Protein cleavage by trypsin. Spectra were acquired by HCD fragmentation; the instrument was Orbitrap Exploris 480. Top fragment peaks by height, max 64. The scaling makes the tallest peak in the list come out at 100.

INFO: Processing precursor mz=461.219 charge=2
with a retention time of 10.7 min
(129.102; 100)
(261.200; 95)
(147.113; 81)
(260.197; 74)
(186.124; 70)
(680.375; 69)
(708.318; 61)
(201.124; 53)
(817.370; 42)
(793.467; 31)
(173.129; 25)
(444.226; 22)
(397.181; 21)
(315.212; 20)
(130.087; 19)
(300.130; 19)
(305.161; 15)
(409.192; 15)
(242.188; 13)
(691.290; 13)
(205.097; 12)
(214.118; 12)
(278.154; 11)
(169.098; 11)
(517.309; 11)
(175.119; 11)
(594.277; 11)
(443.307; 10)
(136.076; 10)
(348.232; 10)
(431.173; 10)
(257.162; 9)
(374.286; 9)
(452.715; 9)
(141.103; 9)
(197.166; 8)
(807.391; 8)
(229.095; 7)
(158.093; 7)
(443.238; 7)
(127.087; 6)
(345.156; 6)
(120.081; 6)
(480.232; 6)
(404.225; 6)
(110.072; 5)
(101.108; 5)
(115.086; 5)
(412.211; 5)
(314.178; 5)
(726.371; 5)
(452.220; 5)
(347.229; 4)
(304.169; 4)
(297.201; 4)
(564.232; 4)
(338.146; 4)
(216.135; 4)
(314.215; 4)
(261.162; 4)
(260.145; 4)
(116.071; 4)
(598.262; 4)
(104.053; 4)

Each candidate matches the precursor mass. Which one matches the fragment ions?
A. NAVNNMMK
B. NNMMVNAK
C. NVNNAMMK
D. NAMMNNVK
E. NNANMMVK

Answer: C

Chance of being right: 0.99
What each peak is:
mz,ion
101.108,Imm-K
104.053,Imm-M
129.102,y1-H2O
130.087,y1-NH3
147.113,y1
186.124,a2
214.118,b2
260.145,y2-H2O
278.154,y2
300.130,int NNA
409.192,y3
431.173,int NNAM
452.220,p-H2O²⁺
480.232,y4
594.277,y5
691.290,y6-NH3
708.318,y6
807.391,y7